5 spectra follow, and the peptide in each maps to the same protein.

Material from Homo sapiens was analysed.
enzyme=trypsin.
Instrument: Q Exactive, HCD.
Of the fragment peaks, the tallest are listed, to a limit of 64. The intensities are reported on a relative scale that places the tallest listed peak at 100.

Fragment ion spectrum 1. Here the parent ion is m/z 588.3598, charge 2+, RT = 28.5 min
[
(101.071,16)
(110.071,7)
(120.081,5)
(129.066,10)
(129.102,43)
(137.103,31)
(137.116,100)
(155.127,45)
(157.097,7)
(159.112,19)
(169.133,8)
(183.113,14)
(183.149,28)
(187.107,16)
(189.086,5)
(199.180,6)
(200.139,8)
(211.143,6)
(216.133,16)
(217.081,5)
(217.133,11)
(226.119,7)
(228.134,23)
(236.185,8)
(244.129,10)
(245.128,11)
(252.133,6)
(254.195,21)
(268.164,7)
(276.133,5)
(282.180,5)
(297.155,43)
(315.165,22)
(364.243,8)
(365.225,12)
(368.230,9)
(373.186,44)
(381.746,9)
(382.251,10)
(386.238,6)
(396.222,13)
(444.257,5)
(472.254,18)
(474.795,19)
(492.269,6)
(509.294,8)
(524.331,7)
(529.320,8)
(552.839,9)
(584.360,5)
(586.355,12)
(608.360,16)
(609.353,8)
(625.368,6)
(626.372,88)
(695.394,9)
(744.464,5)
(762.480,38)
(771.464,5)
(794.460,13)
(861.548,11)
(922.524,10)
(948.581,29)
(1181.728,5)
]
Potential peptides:
#1 AGVSVK(+8)PFQVK(+8) - 99%
Fragment annotation: y1-H2O = 137.12, y5 = 626.37, y1 = 155.13, int. PFQ = 373.19, int. GV-CO = 129.10, b4-H2O = 297.16, y6 = 762.48, y8 = 948.58, b3 = 228.13, b4 = 315.17, y2 = 254.20, y8++ = 474.80, int. VS-CO = 159.11, int. PFQV = 472.25, a2 = 101.07, int. VS = 187.11, b8 = 794.46, b5-H2O = 396.22, y3-NH3 = 365.23, y7 = 861.55, int. PF = 245.13, int. PF-CO = 217.13, y3 = 382.25, b9 = 922.52, b2 = 129.07, int. GVS = 244.13, y6++ = 381.75, y10++ = 552.84, int. K(+8)PFQ = 509.29, a3 = 200.14, y3-H2O = 364.24, y5-NH3 = 609.35, y2-H2O = 236.19, y4 = 529.32, y9++ = 524.33, int. GVS-H2O = 226.12, int. GV = 157.10, int. FQ = 276.13, imm F = 120.08

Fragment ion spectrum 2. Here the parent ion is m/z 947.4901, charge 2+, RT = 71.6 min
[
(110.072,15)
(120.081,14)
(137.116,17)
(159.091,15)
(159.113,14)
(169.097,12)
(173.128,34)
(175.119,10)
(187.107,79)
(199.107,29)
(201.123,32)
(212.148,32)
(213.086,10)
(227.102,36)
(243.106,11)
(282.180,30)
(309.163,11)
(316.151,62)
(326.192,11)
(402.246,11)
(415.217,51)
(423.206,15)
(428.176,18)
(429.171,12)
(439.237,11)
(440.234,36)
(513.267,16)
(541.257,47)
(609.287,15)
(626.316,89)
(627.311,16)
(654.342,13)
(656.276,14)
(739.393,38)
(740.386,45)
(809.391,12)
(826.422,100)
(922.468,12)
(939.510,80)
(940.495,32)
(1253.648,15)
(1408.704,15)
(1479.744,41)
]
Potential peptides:
#1 VSIDPESNIISIWNNGK(+8) - 99%
Fragment annotation: y7 = 826.42, y5 = 626.32, y8 = 939.51, b2 = 187.11, int. SID = 316.15, b4 = 415.22, int. PESNI = 541.26, y13++ = 740.39, y13 = 1479.74, y6 = 739.39, int. PE = 227.10, y4 = 440.23, int. SI-CO = 173.13, y2 = 212.15, int. SI = 201.12, b3-H2O = 282.18, int. PE-CO = 199.11, int. PESN = 428.18, y1-H2O = 137.12, imm W = 159.09, y5-NH3 = 609.29, y4-NH3 = 423.21, y11 = 1253.65, a2 = 159.11, int. PESNII = 654.34, b2-H2O = 169.10, y7-NH3 = 809.39, y3-NH3 = 309.16, y3 = 326.19, int. DP = 213.09

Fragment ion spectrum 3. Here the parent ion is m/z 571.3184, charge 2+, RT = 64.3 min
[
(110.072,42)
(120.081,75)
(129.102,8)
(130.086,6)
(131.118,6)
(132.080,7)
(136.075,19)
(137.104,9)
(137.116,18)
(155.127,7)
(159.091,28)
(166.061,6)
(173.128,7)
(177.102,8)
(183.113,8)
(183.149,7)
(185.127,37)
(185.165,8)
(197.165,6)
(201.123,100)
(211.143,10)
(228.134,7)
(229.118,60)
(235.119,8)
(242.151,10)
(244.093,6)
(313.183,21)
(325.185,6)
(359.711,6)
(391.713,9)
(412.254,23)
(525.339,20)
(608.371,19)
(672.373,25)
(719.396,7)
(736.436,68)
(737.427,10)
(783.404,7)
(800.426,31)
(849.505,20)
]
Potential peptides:
#1 DLIQM(ox)LVQR(+10) - 99%
Fragment annotation: a2 = 201.12, y6-CH4SO = 736.44, b2 = 229.12, y1 = 185.13, y6 = 800.43, y5 = 672.37, y3 = 412.25, y2 = 313.18, y4 = 525.34, y5-CH4SO = 608.37, int. IQ = 242.15, y6-NH3 = 783.40, int. VQ = 228.13

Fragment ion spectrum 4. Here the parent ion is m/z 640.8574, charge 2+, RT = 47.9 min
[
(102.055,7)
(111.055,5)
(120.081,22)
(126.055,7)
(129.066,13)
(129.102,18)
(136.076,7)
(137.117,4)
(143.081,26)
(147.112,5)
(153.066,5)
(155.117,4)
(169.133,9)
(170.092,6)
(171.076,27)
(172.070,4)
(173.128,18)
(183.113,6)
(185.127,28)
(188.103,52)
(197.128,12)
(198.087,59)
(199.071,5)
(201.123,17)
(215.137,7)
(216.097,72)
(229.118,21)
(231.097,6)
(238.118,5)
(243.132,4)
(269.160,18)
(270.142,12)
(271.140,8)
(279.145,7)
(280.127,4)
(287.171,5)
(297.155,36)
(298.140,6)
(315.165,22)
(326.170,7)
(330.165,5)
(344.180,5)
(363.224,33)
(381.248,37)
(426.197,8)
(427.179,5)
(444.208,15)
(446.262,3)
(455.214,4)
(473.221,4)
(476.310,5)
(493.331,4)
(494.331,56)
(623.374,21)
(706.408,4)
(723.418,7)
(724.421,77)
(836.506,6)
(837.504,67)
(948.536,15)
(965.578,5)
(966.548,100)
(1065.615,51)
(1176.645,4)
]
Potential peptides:
#1 NTVEITELPVR(+10) - 99%
Fragment annotation: y8 = 966.55, y6 = 724.42, b2 = 216.10, y7 = 837.50, b2-H2O = 198.09, y4 = 494.33, a2 = 188.10, y9 = 1065.62, y3 = 381.25, b3-H2O = 297.16, y1 = 185.13, b3 = 315.17, int. VE = 229.12, y5 = 623.37, int. TV-CO = 173.13, int. TV = 201.12, y8-H2O = 948.54, b4 = 444.21, int. PV = 197.13, int. PV-CO = 169.13, b4-H2O = 426.20, int. EIT-H2O = 326.17, int. IT = 215.14, imm E = 102.06, b3-NH3 = 298.14, int. TV-H2O = 183.11, int. TE = 231.10, int. EIT = 344.18, a3 = 287.17, int. TVE = 330.17, b4-NH3 = 427.18, b2-NH3 = 199.07, int. EI = 243.13, int. EITE = 473.22, y6-H2O = 706.41

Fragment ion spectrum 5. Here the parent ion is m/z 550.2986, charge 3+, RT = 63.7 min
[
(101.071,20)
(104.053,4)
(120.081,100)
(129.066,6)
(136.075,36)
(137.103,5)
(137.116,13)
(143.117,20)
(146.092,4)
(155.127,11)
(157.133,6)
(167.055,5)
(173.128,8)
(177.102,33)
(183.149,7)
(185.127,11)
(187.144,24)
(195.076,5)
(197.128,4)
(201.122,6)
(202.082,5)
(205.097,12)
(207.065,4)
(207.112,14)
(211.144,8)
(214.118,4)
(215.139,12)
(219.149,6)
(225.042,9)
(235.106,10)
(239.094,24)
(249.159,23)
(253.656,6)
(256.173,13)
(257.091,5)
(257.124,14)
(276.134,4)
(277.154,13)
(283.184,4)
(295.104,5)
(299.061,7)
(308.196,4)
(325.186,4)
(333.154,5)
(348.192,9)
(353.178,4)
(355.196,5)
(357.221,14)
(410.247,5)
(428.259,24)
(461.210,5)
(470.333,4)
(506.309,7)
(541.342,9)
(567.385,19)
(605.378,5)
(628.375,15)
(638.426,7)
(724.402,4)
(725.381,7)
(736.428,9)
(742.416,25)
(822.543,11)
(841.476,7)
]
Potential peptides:
#1 GFQQISFVNSIATTK(+8) - 99%
Fragment annotation: imm F = 120.08, a2 = 177.10, y7 = 742.42, y4 = 428.26, imm Q = 101.07, y6 = 628.38, y3 = 357.22, y2 = 256.17, y1-H2O = 137.12, b2 = 205.10, y1 = 155.13, y5 = 541.34, int. ISF = 348.19, y7-NH3 = 725.38, y8 = 841.48, b3 = 333.15, y4-H2O = 410.25, b4 = 461.21, y7-H2O = 724.40

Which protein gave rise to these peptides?
DNA topoisomerase 2-beta (TOP2B, Q02880).